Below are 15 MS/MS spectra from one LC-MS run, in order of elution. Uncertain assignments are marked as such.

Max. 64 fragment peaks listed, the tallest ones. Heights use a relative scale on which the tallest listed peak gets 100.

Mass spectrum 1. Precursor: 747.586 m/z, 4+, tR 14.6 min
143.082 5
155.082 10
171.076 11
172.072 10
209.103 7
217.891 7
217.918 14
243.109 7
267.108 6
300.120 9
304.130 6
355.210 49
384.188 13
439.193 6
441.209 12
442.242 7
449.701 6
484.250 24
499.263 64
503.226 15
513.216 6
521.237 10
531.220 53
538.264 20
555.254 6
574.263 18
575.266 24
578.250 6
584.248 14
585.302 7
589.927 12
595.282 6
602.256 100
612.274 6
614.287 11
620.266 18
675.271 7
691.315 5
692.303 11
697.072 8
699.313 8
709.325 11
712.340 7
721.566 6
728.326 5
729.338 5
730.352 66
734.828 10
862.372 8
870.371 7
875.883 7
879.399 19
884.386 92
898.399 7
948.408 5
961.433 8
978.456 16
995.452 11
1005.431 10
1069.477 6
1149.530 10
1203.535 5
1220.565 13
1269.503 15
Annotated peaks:
internal-P(+15.99)G-CO: 143.082
b2: 155.082
internal-P(+15.99)G: 171.076
internal-GN: 172.072
internal-NGA: 243.109
internal-P(+15.99)GE: 300.120
internal-P(+15.99)GNV: 384.188
b5: 439.193
internal-P(+15.99)GNVG: 441.209
y4: 442.242
y9^2+: 449.701
y5: 499.263
b6-NH3: 521.237
b6: 538.264
internal-P(+15.99)GNVGN: 555.254
b7-NH3: 578.250
y18^3+: 589.927
b7: 595.282
y6: 614.287
b8-H2O: 691.315
b8-NH3: 692.303
y14^2+: 699.313
b8: 709.325
y7: 728.326
y15^2+: 734.828
b10-NH3: 862.372
y18-NH3^2+: 875.883
b10: 879.399
y18^2+: 884.386
y9: 898.399
y20^2+: 948.408
b11-NH3: 961.433
b11: 978.456
y21^2+: 1005.431
y11: 1069.477
b13: 1149.530
b14-NH3: 1203.535
b14: 1220.565
Best match: GPP(+15.99)GNVGNP(+15.99)GVNGAP(+15.99)GEAGRDGNP(+15.99)GNDGPP(+15.99)GR
ID confidence: likely
Lower-ranked matches: GP(+15.99)PGNVGNP(+15.99)GVNGAP(+15.99)GEAGRDGNP(+15.99)GNDGPP(+15.99)GR - unlikely
The fragments leave the site open.
Precursor neutral mass: 2986.315 Da

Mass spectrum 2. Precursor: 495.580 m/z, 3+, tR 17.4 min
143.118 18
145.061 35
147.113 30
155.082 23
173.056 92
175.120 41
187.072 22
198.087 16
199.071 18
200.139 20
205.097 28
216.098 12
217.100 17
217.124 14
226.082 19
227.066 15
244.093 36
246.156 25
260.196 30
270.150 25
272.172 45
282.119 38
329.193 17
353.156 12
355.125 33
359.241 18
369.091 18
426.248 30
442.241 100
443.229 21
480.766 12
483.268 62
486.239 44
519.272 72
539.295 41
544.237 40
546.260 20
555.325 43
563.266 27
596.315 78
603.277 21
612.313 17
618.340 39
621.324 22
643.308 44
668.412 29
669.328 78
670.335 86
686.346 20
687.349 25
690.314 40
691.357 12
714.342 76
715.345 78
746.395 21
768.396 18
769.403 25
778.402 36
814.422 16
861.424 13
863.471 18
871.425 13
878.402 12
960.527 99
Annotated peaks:
a2: 145.061
b2: 173.056
y1: 175.120
a3: 216.098
b3-H2O: 226.082
b3: 244.093
y5^2+: 270.150
y2: 272.172
internal-SGH: 282.119
y3: 329.193
internal-ASGH: 353.156
y4: 442.241
y10^2+: 480.766
y5: 539.295
y6: 596.315
y13-H2O^2+: 612.313
y13^2+: 621.324
y9: 863.471
y10: 960.527
Best match: DGASGHPGPIGPP(+15.99)GPR
ID confidence: likely
Precursor neutral mass: 1483.718 Da

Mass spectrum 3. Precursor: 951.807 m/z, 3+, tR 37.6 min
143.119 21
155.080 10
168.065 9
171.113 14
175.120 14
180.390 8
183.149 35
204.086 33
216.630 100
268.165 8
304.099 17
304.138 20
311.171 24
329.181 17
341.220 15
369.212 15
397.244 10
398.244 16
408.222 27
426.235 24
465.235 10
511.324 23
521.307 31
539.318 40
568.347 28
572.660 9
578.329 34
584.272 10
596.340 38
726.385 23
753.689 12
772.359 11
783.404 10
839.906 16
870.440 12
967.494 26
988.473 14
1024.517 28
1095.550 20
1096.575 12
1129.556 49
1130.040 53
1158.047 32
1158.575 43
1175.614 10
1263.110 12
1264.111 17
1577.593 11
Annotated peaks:
a2: 143.119
internal-GP: 155.080
b2: 171.113
y1: 175.120
internal-GPI: 268.165
b4-H2O: 311.171
b4: 329.181
internal-LTGP: 369.212
b5-H2O: 408.222
b5: 426.235
a6: 511.324
b6-H2O: 521.307
b6: 539.318
a7: 568.347
b7-H2O: 578.329
b7: 596.340
y8: 726.385
y9: 783.404
y19^2+: 839.906
y10: 870.440
y11: 967.494
y12: 1024.517
y13: 1095.550
y26^2+: 1129.556
y27^2+: 1158.047
b14: 1175.614
y29^2+: 1263.110
Best match: GLTGPIGP(+15.99)P(+15.99)GPAGAPGDKGEAGPSGPAGPTGAR
ID confidence: unlikely
Lower-ranked matches: GLTGPIGPP(+15.99)GP(+15.99)AGAPGDKGEAGPSGPAGPTGAR - unlikely
The fragments leave the site open.
Precursor neutral mass: 2852.399 Da

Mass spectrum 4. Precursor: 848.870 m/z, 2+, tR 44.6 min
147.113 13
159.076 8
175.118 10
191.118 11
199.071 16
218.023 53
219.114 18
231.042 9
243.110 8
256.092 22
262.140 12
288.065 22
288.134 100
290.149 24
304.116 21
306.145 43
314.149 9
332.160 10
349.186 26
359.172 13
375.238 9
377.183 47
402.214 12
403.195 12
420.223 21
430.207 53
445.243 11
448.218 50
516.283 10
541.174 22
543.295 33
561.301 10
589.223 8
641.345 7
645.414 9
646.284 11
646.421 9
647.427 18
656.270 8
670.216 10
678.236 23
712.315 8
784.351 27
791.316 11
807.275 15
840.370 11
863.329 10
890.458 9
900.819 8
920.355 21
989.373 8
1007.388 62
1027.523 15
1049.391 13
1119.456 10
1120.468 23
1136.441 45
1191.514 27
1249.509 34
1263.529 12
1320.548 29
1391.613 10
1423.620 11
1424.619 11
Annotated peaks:
y1: 147.113
b2: 159.076
internal-FA-CO: 191.118
internal-FA: 219.114
y2: 262.140
b3-H2O: 288.134
internal-FAA: 290.149
b3: 306.145
a4: 349.186
b4-H2O: 359.172
b4: 377.183
a5: 420.223
b5-H2O: 430.207
b5: 448.218
b6-H2O: 543.295
b6: 561.301
y3: 670.216
y4: 807.275
precursor-NH3^2+: 840.370
b9: 890.458
y5: 920.355
b10: 1027.523
y6: 1049.391
y7: 1136.441
y8: 1249.509
y9: 1320.548
y10: 1391.613
Best match: GTFAALSELHC(+305.07)DK
ID confidence: probable
Modifications: glutathionylation on C11
Precursor neutral mass: 1695.725 Da

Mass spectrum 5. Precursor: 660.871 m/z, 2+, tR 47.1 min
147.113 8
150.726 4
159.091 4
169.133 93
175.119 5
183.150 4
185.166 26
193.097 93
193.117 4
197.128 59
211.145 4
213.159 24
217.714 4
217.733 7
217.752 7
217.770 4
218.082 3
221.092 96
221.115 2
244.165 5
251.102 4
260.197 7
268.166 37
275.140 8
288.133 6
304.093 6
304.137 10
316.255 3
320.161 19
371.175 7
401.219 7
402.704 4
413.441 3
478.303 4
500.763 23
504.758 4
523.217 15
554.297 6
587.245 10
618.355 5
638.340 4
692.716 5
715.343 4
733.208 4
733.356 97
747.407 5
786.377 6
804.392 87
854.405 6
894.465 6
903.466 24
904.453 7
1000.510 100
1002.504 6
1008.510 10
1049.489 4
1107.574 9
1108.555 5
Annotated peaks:
y1: 147.113
a2: 185.166
b2: 213.159
y2: 260.197
y8^2+: 504.758
y9^2+: 554.297
y5: 618.355
y6: 747.407
y7: 894.465
y8: 1008.510
y9: 1107.574
Best match: LVVNFESDRLK at M+1
ID confidence: probable
Modifications: none
Precursor neutral mass: 1319.727 Da (M+1 peak)

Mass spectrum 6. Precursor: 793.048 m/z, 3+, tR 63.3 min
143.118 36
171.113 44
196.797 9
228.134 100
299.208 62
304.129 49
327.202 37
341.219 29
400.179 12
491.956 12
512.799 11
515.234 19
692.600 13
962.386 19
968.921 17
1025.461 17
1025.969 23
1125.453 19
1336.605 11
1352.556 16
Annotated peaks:
a2: 143.118
b2: 171.113
b3: 228.134
a4: 299.208
b4: 327.202
internal-AGVL: 341.219
y4: 515.234
y8: 962.386
y17^2+: 968.921
y18^2+: 1025.461
y18^2+ iso1: 1025.969
y9: 1125.453
y11: 1352.556
Best match: VAGVLGFAATHNLYSMNDC(+57.02)AHK at M+1
ID confidence: probable
Modifications: carbamidomethylation on C19
Precursor neutral mass: 2376.122 Da (M+1 peak)

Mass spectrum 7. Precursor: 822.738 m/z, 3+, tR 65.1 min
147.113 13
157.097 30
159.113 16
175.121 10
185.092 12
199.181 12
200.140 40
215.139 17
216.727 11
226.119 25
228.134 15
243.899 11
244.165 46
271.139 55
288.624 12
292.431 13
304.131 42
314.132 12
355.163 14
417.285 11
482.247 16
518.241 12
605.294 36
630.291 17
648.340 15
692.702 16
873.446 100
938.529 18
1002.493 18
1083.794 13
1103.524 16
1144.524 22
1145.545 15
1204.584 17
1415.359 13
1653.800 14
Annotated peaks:
y1: 147.113
b2: 215.139
y2: 244.165
internal-EPQ: 355.163
internal-PQEGAF: 630.291
y6: 648.340
y8: 873.446
y9: 1002.493
y11: 1204.584
Best match: LTIHYENGFSVTTEPQEGAFPK at M+1
ID confidence: probable
Modifications: none
Precursor neutral mass: 2465.192 Da (M+1 peak)

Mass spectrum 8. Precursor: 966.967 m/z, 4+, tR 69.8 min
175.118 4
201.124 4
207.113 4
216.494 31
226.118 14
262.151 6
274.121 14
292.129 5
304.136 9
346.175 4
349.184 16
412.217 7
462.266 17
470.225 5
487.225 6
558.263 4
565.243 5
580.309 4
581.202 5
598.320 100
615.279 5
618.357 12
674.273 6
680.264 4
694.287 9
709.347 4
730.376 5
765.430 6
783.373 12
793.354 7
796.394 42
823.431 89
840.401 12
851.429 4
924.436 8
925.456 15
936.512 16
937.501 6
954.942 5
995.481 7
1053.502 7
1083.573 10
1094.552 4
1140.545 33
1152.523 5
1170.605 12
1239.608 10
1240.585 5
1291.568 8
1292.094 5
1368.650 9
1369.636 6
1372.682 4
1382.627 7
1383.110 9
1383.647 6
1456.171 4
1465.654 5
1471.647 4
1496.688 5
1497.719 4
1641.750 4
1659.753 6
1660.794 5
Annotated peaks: no ion series assigned
Best match: unassigned
Precursor neutral mass: 3863.839 Da

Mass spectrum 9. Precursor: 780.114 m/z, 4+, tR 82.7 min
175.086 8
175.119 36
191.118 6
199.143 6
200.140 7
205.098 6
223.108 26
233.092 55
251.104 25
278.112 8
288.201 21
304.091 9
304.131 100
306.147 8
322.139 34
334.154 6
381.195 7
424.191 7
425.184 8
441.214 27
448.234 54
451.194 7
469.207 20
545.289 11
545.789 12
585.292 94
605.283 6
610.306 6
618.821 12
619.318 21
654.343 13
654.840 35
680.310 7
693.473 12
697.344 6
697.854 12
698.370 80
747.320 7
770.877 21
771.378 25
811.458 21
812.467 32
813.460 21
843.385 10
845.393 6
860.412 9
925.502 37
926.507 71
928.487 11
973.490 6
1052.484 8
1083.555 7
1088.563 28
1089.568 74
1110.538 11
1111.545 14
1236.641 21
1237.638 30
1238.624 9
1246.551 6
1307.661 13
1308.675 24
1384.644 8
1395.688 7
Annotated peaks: no ion series assigned
Best match: no reliable match
Precursor neutral mass: 3116.427 Da

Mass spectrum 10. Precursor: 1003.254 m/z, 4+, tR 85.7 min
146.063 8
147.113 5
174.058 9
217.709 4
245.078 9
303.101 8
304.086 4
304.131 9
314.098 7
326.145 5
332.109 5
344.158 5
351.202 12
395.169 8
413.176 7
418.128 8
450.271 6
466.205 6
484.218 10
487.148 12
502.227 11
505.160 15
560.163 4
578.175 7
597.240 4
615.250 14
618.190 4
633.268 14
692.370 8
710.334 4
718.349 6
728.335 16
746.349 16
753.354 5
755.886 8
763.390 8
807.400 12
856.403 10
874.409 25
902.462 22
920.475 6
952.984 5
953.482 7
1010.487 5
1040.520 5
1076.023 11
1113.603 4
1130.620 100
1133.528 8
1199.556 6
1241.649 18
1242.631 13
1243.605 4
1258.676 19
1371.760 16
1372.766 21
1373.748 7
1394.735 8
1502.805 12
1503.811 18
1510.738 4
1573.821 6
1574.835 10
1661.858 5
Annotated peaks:
y1: 147.113
y3: 351.202
y4: 450.271
y6: 692.370
y7: 807.400
y8: 920.475
y10: 1130.620
y11-NH3: 1241.649
y11: 1258.676
y12: 1371.760
y12 iso1: 1372.766
y13: 1502.805
y13 iso1: 1503.811
Best match: GAVYSFDPVGSYQRDSFKAGGSASAMLQPLLDNQVGFK at M+2
ID confidence: probable
Modifications: none
Precursor neutral mass: 4008.987 Da (M+2 peak)

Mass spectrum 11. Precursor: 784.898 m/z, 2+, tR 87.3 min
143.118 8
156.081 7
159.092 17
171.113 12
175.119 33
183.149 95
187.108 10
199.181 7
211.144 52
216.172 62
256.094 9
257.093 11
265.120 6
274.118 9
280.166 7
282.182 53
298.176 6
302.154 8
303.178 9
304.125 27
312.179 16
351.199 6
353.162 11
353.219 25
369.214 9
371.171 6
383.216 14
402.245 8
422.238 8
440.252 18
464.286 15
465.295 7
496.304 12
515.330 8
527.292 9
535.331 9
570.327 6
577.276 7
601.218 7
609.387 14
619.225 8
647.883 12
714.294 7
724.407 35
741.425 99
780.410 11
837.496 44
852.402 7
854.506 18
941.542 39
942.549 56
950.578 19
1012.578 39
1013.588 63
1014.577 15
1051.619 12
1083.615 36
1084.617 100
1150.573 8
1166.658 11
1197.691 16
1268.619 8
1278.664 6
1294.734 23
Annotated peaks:
y1: 175.119
b3-H2O: 256.094
y2: 312.179
y3: 383.216
y4: 496.304
b6-H2O: 601.218
y5: 609.387
b6: 619.225
b7-H2O: 714.294
y6: 724.407
y7: 837.496
y8: 950.578
y9: 1051.619
y10: 1166.658
y11-NH3: 1278.664
Best match: GTDEDTIIDIIAHR
ID confidence: confident
Modifications: none
Precursor neutral mass: 1567.781 Da

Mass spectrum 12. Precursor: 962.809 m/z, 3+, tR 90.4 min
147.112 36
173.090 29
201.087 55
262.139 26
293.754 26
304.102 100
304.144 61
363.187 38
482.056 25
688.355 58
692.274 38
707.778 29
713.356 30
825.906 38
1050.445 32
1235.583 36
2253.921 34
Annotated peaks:
y1: 147.112
a2: 173.090
b2: 201.087
y2: 262.139
y3: 363.187
y6: 688.355
y13^2+: 713.356
y15^2+: 825.906
b10: 1235.583
Best match: EALPSWLHWDPQSHTLEGLPLDTDK at M+1
ID confidence: probable
Modifications: none
Precursor neutral mass: 2885.405 Da (M+1 peak)

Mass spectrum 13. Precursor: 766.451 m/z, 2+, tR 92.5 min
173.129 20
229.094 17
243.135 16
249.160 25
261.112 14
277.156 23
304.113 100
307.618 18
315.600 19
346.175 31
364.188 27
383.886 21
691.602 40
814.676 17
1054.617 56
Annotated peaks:
a2: 249.160
b2: 277.156
b3-H2O: 346.175
b3: 364.188
y10: 1054.617
Best match: LYSLPSPSVLVSLR at M+1
ID confidence: possible
Precursor neutral mass: 1530.887 Da (M+1 peak)

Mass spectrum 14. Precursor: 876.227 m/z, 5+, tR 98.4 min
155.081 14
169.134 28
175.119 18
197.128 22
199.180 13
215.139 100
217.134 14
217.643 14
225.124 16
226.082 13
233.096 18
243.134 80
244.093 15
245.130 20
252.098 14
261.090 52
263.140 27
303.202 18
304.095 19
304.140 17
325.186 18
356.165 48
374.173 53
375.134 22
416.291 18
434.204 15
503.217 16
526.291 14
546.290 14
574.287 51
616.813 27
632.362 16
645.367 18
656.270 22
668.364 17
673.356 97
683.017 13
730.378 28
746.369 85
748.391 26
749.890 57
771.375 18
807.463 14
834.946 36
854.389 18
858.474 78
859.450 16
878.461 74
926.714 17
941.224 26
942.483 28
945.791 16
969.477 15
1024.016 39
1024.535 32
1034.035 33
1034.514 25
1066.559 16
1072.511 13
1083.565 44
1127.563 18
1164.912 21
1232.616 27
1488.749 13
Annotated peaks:
y1: 175.119
a2: 215.139
b2-H2O: 225.124
b2: 243.134
internal-PVQ: 325.186
b3-H2O: 356.165
b3: 374.173
internal-MEN: 375.134
b4: 503.217
b6-H2O: 656.270
y12^2+: 668.364
y18^3+: 683.017
y13^2+: 749.890
y15^2+: 834.946
y16^2+: 878.461
y17^2+: 942.483
y24^3+: 945.791
y18^2+: 1024.016
Best match: ELMENGPVQALMEVHEDFFLYQSGIYSHTPVSLGRPER at M+1
ID confidence: probable
Modifications: none
Precursor neutral mass: 4376.099 Da (M+1 peak)

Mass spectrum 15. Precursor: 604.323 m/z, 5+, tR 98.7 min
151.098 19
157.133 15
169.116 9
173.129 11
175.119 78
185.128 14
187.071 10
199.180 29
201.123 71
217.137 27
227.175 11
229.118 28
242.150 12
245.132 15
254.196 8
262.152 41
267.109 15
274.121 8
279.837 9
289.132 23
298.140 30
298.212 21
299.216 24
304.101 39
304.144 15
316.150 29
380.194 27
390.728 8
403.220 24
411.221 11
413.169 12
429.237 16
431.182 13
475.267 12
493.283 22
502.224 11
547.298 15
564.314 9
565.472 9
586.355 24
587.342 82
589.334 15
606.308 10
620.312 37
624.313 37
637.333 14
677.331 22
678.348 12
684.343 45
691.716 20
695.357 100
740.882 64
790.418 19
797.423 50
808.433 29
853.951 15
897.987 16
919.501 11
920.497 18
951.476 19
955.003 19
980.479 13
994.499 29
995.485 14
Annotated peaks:
internal-AL-CO: 157.133
internal-SL-CO: 173.129
y1: 175.119
internal-AL: 185.128
internal-AD: 187.071
internal-LL-CO: 199.180
internal-SL: 201.123
internal-LM-CO: 217.137
internal-LL: 227.175
internal-DI: 229.118
internal-IQ: 242.150
internal-LM: 245.132
y2: 262.152
b2: 267.109
internal-PAE: 298.140
internal-IDS: 316.150
b3: 380.194
internal-IDSL: 429.237
b4-H2O: 475.267
b4: 493.283
b5-H2O: 606.308
y11^2+: 620.312
b5: 624.313
b6-H2O: 677.331
y12^2+: 684.343
b6: 695.357
y13^2+: 740.882
b7-H2O: 790.418
y14^2+: 797.423
b7: 808.433
y17^2+: 955.003
b9: 994.499
Best match: EHLLMALADIDSLLIQASHTQRPAESR at M+2
ID confidence: confident
Modifications: none
Precursor neutral mass: 3016.579 Da (M+2 peak)

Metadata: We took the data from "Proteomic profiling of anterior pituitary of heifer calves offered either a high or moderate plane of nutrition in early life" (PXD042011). Species sampled: Bos taurus. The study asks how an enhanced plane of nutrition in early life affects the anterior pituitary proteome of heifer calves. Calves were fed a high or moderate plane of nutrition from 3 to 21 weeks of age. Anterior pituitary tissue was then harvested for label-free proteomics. Sample conditions: material: anterior pituitary; time: 21 weeks of age. Proteins were digested with trypsin. Instrument: Q Exactive HF (fragmentation by HCD).